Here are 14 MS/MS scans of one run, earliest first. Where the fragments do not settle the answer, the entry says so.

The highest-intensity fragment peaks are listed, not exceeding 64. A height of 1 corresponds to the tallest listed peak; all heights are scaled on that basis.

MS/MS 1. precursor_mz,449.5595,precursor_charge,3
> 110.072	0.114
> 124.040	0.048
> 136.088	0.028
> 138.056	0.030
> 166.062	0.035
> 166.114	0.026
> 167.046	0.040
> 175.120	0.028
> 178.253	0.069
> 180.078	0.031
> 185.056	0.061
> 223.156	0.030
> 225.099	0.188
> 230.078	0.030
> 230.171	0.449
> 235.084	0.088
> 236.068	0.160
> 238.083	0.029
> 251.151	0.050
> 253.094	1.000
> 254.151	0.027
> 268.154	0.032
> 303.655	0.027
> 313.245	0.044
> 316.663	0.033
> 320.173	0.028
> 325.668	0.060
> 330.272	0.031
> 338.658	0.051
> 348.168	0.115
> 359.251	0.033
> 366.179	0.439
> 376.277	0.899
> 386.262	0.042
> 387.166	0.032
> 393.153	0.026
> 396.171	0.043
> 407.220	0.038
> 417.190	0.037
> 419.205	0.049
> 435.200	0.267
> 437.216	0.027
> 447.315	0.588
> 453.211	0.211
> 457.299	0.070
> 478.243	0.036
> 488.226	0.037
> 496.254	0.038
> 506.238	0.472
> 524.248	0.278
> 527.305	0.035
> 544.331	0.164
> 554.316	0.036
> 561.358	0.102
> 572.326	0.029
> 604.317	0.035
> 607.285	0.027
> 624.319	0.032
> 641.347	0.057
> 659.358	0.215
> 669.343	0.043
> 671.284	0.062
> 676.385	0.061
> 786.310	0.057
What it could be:
1) DHLSAM[Oxidation]DNAK[TMT6plex] (prob. 0.99)
Cleavages seen: 8 of 9
Peaks accounted for: {"imm(H)": 110.07, "int(HL-CO)": 223.16, "a2": 225.10, "int(DN)": 230.08, "whole tag": 230.17, "b2-H2O": 235.08, "int(HL)": 251.15, "b2": 253.09, "b3-H2O": 348.17, "y1-NH3": 359.25, "b3": 366.18, "y1": 376.28, "b4-H2O": 435.20, "y2": 447.32, "b4": 453.21, "a5": 496.25, "b5-H2O": 506.24, "b5": 524.25, "y3-NH3": 544.33, "y3": 561.36, "b6-CH4SO": 607.29, "y4-NH3": 659.36, "b6": 671.28, "y4": 676.39, "b7": 786.31}

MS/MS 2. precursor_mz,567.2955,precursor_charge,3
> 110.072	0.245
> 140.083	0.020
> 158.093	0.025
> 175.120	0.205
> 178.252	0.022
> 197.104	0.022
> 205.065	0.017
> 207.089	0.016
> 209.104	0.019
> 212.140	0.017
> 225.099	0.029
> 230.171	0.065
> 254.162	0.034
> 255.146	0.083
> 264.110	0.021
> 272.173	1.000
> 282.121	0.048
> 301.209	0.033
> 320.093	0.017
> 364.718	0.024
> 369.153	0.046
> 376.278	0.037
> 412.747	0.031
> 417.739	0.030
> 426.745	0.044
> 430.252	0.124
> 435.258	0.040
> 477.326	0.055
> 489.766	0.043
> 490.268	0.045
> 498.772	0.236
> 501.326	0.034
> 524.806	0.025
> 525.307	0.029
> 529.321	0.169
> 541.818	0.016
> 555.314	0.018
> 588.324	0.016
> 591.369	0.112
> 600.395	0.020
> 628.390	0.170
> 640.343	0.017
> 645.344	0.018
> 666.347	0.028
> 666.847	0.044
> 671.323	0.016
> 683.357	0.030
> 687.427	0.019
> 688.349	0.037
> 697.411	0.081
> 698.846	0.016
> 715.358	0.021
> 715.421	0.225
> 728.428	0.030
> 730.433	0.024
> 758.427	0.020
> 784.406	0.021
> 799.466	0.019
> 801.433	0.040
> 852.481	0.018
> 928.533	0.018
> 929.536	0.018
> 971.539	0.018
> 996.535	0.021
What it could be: not identified

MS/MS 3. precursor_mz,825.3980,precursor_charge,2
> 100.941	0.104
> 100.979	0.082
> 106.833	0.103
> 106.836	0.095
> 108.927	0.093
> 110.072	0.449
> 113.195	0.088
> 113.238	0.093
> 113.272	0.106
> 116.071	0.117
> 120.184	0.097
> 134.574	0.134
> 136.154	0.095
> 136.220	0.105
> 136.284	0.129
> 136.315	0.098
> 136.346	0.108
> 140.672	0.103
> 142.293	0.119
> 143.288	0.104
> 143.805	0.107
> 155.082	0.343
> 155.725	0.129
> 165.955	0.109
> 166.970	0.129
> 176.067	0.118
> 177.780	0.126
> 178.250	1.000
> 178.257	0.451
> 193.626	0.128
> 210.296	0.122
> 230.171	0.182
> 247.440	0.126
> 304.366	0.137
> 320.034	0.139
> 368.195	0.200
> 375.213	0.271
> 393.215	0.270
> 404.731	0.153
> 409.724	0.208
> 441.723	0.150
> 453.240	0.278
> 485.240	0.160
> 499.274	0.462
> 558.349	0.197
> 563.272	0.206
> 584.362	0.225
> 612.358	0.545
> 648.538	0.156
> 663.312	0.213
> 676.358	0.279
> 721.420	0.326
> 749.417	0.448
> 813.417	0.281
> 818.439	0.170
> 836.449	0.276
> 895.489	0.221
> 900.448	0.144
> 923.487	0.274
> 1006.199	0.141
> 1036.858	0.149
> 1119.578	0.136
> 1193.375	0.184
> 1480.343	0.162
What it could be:
1) [TMT6plex]-EGM[Oxidation]IHSSPGVNGGY (prob. 0.40)
Peaks accounted for: {"imm(H)": 110.07, "whole tag": 230.17, "b7-H2O²⁺": 485.24, "b3-CH4SO": 499.27, "b3": 563.27, "b4-CH4SO": 612.36, "y7": 663.31, "b4": 676.36, "b5-CH4SO": 749.42, "b5": 813.42, "b6-CH4SO": 836.45, "b6": 900.45, "b7-CH4SO": 923.49}

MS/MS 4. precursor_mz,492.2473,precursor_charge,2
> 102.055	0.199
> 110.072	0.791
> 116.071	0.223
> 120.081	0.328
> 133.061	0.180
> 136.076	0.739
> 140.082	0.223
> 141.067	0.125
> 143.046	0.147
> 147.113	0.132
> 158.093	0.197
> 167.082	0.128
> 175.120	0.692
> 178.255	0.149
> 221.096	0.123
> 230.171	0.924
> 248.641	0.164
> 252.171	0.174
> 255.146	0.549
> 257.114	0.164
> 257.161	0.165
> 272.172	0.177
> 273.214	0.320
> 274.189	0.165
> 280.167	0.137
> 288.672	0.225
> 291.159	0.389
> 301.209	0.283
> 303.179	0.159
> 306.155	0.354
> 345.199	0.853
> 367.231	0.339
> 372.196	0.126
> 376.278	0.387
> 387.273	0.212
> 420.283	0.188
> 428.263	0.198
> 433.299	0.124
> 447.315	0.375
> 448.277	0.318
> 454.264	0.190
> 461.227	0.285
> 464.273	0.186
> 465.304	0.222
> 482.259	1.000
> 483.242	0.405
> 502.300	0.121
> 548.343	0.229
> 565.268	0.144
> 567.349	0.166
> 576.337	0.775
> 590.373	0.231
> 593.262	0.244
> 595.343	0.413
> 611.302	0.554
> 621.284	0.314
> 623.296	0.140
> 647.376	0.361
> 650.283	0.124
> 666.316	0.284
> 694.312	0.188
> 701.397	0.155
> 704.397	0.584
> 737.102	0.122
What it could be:
1) [TMT6plex]-AFQAGM[Oxidation]N (prob. 0.99)
Cleavages seen: 6 of 6
Termini: one end was not made by the enzyme
Peaks accounted for: {"imm(F)": 120.08, "y1": 133.06, "whole tag": 230.17, "a1": 273.21, "b1": 301.21, "a2": 420.28, "b2": 448.28, "prec-H2O²⁺": 483.24, "a3": 548.34, "b3": 576.34, "b4": 647.38, "b5": 704.40}

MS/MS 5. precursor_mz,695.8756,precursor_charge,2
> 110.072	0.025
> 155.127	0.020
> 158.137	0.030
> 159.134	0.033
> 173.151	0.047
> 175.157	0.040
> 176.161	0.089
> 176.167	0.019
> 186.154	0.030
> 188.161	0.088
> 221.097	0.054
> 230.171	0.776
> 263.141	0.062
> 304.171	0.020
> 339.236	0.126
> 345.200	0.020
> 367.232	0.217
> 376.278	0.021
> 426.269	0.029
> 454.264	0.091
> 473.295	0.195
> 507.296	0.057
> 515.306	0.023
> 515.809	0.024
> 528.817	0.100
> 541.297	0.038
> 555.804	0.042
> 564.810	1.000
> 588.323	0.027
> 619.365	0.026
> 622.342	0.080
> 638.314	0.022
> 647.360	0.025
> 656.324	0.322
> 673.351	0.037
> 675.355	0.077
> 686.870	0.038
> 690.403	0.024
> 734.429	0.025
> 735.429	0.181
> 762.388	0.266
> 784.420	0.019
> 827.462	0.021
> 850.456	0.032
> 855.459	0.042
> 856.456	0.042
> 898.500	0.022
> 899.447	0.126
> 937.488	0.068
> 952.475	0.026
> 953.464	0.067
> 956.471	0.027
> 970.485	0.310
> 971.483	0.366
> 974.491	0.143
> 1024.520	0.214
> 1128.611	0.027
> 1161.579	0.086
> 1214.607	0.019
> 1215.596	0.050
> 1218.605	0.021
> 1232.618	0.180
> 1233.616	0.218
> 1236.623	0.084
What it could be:
1) [TMT6plex]-HSSDK[TMT6plex]DPF (prob. 0.98)
Cleavages seen: 6 of 7
Termini: one end was not made by the enzyme
Peaks accounted for: {"imm(H)": 110.07, "whole tag": 230.17, "y2": 263.14, "a1": 339.24, "b1": 367.23, "a2": 426.27, "b2": 454.26, "b5²⁺": 507.30, "b3": 541.30, "b6-H2O²⁺": 555.80, "b6²⁺": 564.81, "int(DK[TMT6plex]D)": 588.32, "b4-H2O": 638.31, "int(SSDK[TMT6plex])": 647.36, "b4": 656.32, "int(SDK[TMT6plex]D)": 675.36, "prec-H2O²⁺": 686.87, "y4": 735.43, "y5": 850.46, "y6": 937.49, "y7": 1024.52, "b6": 1128.61}

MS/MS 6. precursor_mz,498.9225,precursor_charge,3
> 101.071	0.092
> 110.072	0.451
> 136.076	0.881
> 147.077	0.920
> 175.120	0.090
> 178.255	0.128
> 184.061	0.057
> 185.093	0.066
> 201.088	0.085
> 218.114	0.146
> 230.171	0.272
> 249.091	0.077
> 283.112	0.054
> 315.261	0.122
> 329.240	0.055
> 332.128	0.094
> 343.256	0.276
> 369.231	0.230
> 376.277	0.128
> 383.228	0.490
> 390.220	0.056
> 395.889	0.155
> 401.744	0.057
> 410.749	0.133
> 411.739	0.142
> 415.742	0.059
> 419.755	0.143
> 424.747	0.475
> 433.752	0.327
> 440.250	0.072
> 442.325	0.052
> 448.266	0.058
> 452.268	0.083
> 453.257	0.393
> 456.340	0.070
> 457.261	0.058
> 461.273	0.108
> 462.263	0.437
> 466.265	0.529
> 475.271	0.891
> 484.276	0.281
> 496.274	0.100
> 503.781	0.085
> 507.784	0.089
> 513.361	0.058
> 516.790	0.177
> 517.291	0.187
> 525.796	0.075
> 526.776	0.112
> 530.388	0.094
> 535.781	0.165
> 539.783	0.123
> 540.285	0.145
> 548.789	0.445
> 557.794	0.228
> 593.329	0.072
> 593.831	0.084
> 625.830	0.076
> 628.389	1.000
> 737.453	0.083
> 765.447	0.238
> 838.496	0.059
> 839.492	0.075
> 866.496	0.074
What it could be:
1) [TMT6plex]-IIGDHTTM[Oxidation]YAQ (prob. 0.99)
Cleavages seen: 10 of 10
Termini: one end was not made by the enzyme
Peaks accounted for: {"imm(Q)": 101.07, "imm(H)": 110.07, "imm(Y)": 136.08, "y1": 147.08, "y2-NH3": 201.09, "y2": 218.11, "whole tag": 230.17, "int(TM[Oxidation])": 249.09, "a1": 315.26, "b1": 343.26, "b5²⁺": 383.23, "b6-H2O²⁺": 424.75, "b6²⁺": 433.75, "b2": 456.34, "b7-H2O²⁺": 475.27, "b7²⁺": 484.28, "b3": 513.36, "b8-H2O²⁺": 548.79, "b8²⁺": 557.79, "b4": 628.39, "a5": 737.45, "b5": 765.45, "a6": 838.50, "b6": 866.50}

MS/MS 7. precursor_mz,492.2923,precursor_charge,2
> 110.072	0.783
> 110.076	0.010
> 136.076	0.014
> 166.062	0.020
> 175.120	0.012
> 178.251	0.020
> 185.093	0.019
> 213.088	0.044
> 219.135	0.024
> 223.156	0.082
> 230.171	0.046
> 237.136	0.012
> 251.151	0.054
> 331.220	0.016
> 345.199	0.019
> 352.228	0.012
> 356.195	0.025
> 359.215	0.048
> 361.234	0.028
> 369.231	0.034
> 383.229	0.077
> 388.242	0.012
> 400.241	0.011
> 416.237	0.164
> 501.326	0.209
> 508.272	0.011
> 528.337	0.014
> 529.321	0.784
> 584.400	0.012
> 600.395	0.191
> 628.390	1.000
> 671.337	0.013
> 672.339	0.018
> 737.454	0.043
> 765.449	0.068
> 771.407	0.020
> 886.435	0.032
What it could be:
1) [TMT6plex]-EGLVHIS (prob. 0.90)
Cleavages seen: 5 of 6
Termini: one end was not made by the enzyme
Peaks accounted for: {"imm(H)": 110.07, "y2": 219.14, "int(HI-CO)": 223.16, "whole tag": 230.17, "int(VH)": 237.14, "int(HI)": 251.15, "a1": 331.22, "y3": 356.20, "b1": 359.22, "b5²⁺": 383.23, "a2": 388.24, "b2": 416.24, "a3": 501.33, "b3": 529.32, "a4": 600.40, "b4": 628.39, "a5": 737.45, "b5": 765.45}

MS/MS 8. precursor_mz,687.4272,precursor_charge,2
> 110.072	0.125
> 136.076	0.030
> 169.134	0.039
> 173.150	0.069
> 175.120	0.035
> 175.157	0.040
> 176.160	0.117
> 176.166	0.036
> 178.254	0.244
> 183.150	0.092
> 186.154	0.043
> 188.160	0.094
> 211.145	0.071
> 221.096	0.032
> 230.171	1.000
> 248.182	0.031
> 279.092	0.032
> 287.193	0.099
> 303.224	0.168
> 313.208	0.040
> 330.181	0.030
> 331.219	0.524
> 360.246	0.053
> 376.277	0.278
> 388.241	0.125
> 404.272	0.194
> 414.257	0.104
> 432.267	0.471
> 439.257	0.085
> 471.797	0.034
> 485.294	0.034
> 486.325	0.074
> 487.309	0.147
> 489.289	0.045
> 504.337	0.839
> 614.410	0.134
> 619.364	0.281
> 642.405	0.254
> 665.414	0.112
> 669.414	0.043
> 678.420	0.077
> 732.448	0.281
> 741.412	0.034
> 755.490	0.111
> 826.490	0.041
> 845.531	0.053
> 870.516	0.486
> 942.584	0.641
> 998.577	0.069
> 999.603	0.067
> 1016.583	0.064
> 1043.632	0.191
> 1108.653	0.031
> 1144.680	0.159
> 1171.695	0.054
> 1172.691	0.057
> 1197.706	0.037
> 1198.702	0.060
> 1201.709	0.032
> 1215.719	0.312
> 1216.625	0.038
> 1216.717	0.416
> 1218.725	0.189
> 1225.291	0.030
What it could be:
1) [TMT6plex]-TTPILDQK[TMT6plex] (prob. 0.99)
Cleavages seen: 7 of 7
Termini: one end was not made by the enzyme
Peaks accounted for: {"int(PI-CO)": 183.15, "int(PI)": 211.15, "whole tag": 230.17, "a1": 303.22, "b1": 331.22, "y1": 376.28, "a2": 404.27, "b2-H2O": 414.26, "b2": 432.27, "int(PILD)": 439.26, "y6²⁺": 471.80, "y2-H2O": 486.33, "y2-NH3": 487.31, "y2": 504.34, "a4": 614.41, "y3": 619.36, "b4": 642.41, "prec-H2O²⁺": 678.42, "y4": 732.45, "b5": 755.49, "y5": 845.53, "b6": 870.52, "y6": 942.58, "b7": 998.58, "y7": 1043.63}

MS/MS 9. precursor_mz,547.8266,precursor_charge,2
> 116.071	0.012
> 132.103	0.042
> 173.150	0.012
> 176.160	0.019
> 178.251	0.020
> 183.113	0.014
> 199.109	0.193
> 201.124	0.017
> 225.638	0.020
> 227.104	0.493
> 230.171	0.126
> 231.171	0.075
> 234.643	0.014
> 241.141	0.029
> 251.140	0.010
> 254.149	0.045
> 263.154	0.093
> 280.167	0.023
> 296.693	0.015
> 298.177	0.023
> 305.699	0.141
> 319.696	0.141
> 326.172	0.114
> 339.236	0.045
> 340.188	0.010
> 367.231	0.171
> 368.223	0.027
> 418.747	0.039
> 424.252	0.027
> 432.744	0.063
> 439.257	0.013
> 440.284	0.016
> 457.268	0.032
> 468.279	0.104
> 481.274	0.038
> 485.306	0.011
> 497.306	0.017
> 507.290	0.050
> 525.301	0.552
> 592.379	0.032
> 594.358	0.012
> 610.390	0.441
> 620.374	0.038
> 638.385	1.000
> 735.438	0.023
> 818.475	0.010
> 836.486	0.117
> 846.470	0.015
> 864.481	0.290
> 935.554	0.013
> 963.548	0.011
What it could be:
1) [TMT6plex]-HTGLPEVL (prob. 0.99)
Cleavages seen: 7 of 7
Termini: one end was not made by the enzyme
Peaks accounted for: {"y1": 132.10, "int(PE-CO)": 199.11, "int(PE)": 227.10, "whole tag": 230.17, "y2": 231.17, "b4²⁺": 319.70, "int(PEV)": 326.17, "a1": 339.24, "int(LPE)": 340.19, "b1": 367.23, "b5²⁺": 368.22, "b6²⁺": 432.74, "y4-H2O": 439.26, "a2": 440.28, "y4": 457.27, "b2": 468.28, "a3": 497.31, "b3-H2O": 507.29, "b3": 525.30, "a4": 610.39, "b4-H2O": 620.37, "b4": 638.39, "b5": 735.44, "a6": 836.49, "b6-H2O": 846.47, "b6": 864.48, "a7": 935.55, "b7": 963.55}

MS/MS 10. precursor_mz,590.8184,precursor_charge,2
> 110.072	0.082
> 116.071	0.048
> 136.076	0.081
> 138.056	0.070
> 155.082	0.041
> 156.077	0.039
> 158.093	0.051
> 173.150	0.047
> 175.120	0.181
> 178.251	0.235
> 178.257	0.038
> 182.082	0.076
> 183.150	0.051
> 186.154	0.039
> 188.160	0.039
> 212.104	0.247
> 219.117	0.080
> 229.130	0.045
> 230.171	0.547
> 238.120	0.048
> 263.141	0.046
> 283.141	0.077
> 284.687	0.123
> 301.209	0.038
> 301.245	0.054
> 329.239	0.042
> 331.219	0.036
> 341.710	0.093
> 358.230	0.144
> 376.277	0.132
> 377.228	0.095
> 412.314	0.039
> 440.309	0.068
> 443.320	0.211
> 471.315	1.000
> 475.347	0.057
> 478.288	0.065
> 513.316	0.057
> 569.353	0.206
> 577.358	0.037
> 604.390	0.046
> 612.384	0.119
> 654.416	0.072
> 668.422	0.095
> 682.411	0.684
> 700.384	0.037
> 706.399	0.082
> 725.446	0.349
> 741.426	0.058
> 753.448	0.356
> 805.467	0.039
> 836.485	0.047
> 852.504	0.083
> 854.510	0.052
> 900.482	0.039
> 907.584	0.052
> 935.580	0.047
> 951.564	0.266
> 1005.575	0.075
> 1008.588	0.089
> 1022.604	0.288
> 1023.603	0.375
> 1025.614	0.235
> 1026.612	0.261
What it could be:
1) [TMT6plex]-AGLPNAM[Oxidation]VY (prob. 0.99)
Cleavages seen: 7 of 8
Termini: one end was not made by the enzyme
Peaks accounted for: {"imm(Y)": 136.08, "y1": 182.08, "whole tag": 230.17, "y2-H2O": 263.14, "int(PNA)": 283.14, "b1": 301.21, "b2": 358.23, "a3": 443.32, "b3": 471.32, "a5": 654.42, "b5": 682.41, "b6": 753.45, "b7-CH4SO": 836.49, "b7": 900.48}

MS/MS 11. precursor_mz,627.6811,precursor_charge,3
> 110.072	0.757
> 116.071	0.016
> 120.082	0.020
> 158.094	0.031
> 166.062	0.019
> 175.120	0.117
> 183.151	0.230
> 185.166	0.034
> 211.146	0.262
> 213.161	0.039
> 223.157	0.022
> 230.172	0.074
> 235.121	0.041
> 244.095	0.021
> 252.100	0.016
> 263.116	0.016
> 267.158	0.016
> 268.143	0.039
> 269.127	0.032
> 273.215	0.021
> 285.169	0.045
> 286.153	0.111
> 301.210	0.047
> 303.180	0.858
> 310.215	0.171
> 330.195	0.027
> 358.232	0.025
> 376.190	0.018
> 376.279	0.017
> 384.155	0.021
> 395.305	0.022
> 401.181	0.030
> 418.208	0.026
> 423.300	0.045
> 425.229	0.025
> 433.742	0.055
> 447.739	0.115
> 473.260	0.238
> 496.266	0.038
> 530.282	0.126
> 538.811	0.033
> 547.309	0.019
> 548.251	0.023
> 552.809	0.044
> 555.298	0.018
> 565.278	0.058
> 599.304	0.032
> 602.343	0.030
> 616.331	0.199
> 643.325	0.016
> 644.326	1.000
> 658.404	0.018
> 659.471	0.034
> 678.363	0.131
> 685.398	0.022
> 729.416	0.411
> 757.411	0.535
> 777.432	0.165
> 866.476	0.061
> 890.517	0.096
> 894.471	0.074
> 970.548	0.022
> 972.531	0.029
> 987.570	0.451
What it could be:
1) [TMT6plex]-AGDGNLHPLVLFDQR (prob. 0.99)
Cleavages seen: 14 of 14
Termini: one end was not made by the enzyme
Peaks accounted for: {"imm(H)": 110.07, "imm(F)": 120.08, "y1-NH3": 158.09, "y1": 175.12, "int(PL-CO)": 183.15, "int(LV-CO)": 185.17, "int(PL)": 211.15, "int(LV)": 213.16, "whole tag": 230.17, "int(HP)": 235.12, "int(DQ)": 244.10, "a1": 273.22, "y2-H2O": 285.17, "y2-NH3": 286.15, "b1": 301.21, "y2": 303.18, "int(PLV)": 310.22, "b2": 358.23, "int(LFD)": 376.19, "y3-NH3": 401.18, "y3": 418.21, "int(PLVL)": 423.30, "b7²⁺": 447.74, "b3": 473.26, "b8²⁺": 496.27, "b4": 530.28, "y4-NH3": 548.25, "b9²⁺": 552.81, "y4": 565.28, "b10²⁺": 602.34, "a5": 616.33, "b5": 644.33, "y5": 678.36, "int(PLVLFD)": 685.40, "a6": 729.42, "b6": 757.41, "y6": 777.43, "a7": 866.48, "y7": 890.52, "b7": 894.47, "y8-NH3": 970.55, "y8": 987.57}

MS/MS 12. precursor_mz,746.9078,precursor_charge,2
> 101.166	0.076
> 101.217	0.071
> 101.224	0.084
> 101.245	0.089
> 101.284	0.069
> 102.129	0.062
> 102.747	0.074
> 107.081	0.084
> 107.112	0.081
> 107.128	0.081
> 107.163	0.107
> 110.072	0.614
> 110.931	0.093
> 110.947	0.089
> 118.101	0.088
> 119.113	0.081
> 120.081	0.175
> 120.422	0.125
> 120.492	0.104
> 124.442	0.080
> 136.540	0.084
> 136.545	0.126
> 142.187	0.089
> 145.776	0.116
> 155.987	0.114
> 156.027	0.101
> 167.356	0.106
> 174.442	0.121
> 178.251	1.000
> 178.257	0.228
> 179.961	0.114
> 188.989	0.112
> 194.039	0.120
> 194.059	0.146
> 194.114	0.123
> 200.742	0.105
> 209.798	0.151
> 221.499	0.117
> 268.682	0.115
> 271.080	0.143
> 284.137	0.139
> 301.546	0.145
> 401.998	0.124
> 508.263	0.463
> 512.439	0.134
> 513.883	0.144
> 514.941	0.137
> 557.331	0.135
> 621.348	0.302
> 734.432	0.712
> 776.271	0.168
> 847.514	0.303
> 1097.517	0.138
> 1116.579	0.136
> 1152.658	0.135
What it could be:
1) [TMT6plex]-YDLLIGTFGHAG (prob. 0.99)
Cleavages seen: 6 of 11
Termini: one end was not made by the enzyme
Peaks accounted for: {"imm(H)": 110.07, "imm(F)": 120.08, "y3": 284.14, "b2": 508.26, "b3": 621.35, "b4": 734.43, "b5": 847.51, "b8": 1152.66}

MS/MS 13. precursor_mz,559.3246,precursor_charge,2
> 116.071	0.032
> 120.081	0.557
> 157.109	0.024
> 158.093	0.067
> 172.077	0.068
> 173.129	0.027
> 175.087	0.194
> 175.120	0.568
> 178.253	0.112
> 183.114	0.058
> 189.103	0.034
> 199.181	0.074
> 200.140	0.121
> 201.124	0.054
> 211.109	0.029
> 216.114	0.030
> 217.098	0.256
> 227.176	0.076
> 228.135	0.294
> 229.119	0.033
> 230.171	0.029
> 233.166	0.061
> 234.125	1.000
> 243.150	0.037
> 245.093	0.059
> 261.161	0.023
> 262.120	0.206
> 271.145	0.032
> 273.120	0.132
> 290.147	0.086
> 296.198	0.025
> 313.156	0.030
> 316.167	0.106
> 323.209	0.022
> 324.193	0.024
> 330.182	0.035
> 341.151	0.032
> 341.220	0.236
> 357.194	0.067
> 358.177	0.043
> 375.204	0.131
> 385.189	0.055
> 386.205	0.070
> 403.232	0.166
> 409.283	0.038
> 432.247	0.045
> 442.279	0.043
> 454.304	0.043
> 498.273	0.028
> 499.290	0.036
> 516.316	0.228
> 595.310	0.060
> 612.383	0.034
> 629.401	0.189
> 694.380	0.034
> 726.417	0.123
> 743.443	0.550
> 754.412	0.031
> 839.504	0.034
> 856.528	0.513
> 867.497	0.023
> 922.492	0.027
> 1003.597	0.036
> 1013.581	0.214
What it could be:
1) NFLNLLIDR (prob. 0.99)
Cleavages seen: 8 of 8
Peaks accounted for: {"imm(F)": 120.08, "y1-H2O": 157.11, "y1-NH3": 158.09, "y1": 175.12, "int(LL-CO)": 199.18, "int(LN-CO)": 200.14, "int(ID-CO)": 201.12, "int(LL)": 227.18, "int(LN)": 228.14, "int(ID)": 229.12, "int(FL-CO)": 233.17, "a2": 234.13, "b2-NH3": 245.09, "int(FL)": 261.16, "b2": 262.12, "y2-NH3": 273.12, "y2": 290.15, "int(LNL)": 341.22, "b3-H2O": 357.19, "b3-NH3": 358.18, "b3": 375.20, "y3-NH3": 386.21, "y3": 403.23, "int(LNLL)": 454.30, "y4-NH3": 499.29, "y4": 516.32, "y5": 629.40, "y6-NH3": 726.42, "y6": 743.44, "y7-NH3": 839.50, "y7": 856.53, "y8": 1003.60}

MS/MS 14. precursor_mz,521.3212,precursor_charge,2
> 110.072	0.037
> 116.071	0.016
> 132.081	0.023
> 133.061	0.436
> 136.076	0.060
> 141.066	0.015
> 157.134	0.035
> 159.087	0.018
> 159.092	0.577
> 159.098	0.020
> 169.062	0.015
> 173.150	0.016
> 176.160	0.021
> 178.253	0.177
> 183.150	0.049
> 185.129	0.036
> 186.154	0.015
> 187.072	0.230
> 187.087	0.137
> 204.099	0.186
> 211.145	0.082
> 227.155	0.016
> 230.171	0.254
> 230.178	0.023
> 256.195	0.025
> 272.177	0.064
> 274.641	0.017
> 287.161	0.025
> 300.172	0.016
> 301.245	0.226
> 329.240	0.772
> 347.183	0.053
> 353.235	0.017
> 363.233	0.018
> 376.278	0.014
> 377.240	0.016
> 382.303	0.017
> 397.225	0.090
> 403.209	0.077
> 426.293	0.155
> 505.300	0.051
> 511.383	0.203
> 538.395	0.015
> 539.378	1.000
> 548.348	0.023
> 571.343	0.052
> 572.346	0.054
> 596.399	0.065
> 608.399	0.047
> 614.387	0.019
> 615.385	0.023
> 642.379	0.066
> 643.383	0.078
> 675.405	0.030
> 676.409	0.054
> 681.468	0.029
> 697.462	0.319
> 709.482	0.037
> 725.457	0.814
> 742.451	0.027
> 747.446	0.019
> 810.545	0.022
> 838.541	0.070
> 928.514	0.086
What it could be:
1) [TMT6plex]-VPIWIAN (prob. 0.95)
Cleavages seen: 6 of 6
Termini: one end was not made by the enzyme
Peaks accounted for: {"y1": 133.06, "int(IA-CO)": 157.13, "imm(W)": 159.09, "int(PI-CO)": 183.15, "int(IA)": 185.13, "y2-NH3": 187.07, "y2": 204.10, "int(PI)": 211.15, "whole tag": 230.17, "int(IW-CO)": 272.18, "int(IW)": 300.17, "a1": 301.25, "b1": 329.24, "int(PIW)": 397.23, "b2": 426.29, "a3": 511.38, "b3": 539.38, "a4": 697.46, "b4": 725.46, "a5": 810.55, "b5": 838.54}

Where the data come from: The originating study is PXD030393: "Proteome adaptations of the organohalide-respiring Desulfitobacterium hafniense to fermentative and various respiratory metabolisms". Species sampled: Desulfitobacterium hafniense DCB-2. Recorded for this sample: strain: DCB-2; material: cells; extract: OFF-Gel peptide fraction; fraction: 04. Proteolytic enzyme: trypsin. Note that the data were acquired on Orbitrap Fusion Lumos with HCD fragmentation.